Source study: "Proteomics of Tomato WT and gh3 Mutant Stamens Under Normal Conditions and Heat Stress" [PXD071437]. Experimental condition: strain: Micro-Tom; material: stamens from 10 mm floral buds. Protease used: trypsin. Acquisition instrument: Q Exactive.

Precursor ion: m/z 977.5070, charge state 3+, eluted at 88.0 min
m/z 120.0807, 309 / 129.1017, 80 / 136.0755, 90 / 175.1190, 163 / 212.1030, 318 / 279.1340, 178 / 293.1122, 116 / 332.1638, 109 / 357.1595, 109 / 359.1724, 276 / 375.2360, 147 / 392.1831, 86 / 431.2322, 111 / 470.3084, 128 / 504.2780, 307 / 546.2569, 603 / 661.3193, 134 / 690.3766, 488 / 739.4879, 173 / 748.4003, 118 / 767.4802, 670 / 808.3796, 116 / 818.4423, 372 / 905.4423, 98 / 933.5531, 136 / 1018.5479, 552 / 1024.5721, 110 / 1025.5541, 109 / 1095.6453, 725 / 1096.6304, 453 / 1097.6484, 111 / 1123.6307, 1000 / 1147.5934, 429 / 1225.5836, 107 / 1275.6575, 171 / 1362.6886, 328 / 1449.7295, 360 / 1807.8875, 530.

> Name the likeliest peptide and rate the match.
ISLRPSLPC(cam)VPNFSSQESLQSVESLR
Estimated probability: 99%

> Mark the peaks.
120.0807 is imm F, 175.1190 is y1, 212.1030 is internal-PN, 357.1595 is internal-PC(cam)V, 359.1724 is internal-PNF, 375.2360 is y3, 470.3084 is b4, 504.2780 is y4, 690.3766 is y6, 739.4879 is a7, 767.4802 is b7, 818.4423 is y7, 1018.5479 is y9, 1024.5721 is b9, 1123.6307 is b10, 1147.5934 is y10, 1275.6575 is y11, 1362.6886 is y12, 1449.7295 is y13, 1807.8875 is y16